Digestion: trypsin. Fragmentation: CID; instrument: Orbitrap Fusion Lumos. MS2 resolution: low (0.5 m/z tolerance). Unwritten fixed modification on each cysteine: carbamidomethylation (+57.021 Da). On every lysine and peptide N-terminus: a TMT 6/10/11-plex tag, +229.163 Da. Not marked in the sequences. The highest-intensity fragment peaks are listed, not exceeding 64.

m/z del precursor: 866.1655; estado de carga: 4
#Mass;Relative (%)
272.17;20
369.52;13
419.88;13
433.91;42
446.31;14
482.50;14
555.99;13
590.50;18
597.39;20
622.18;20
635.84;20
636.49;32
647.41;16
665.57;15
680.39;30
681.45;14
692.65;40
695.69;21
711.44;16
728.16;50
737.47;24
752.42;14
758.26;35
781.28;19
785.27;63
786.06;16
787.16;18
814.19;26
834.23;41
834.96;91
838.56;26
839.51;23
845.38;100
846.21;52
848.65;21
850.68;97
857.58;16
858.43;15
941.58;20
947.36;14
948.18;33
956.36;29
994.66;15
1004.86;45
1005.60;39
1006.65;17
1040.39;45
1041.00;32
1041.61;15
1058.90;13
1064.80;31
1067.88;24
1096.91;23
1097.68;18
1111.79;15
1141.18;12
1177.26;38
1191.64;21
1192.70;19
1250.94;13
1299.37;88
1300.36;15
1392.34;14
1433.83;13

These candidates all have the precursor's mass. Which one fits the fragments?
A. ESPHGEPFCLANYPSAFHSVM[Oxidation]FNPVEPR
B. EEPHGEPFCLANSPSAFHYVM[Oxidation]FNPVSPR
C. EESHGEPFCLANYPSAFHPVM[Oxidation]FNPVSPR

Choose A, ESPHGEPFCLANYPSAFHSVM[Oxidation]FNPVEPR. The b and y ions that match come to 23 for A, 7 for B and 4 for C.

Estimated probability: 99%
Annotation:
- 272.17: y2+
- 369.52: b5++
- 433.91: b6++
- 446.31: b2+
- 482.50: b7++
- 555.99: b8++
- 597.39: y5+
- 635.84: b9++
- 680.39: b4+
- 681.45: b4+ M+1
- 692.65: b10++
- 711.44: y6+
- 728.16: b11++
- 737.47: b5+
- 787.16: b19+++
- 838.56: a6+
- 947.36: y16++
- 1004.86: y17++
- 1005.60: y8+
- 1006.65: y8+ M+1
- 1040.39: y18++
- 1067.88: b17++
- 1096.91: y19++ or b27+++
- 1191.64: y10+
- 1192.70: y10+ M+1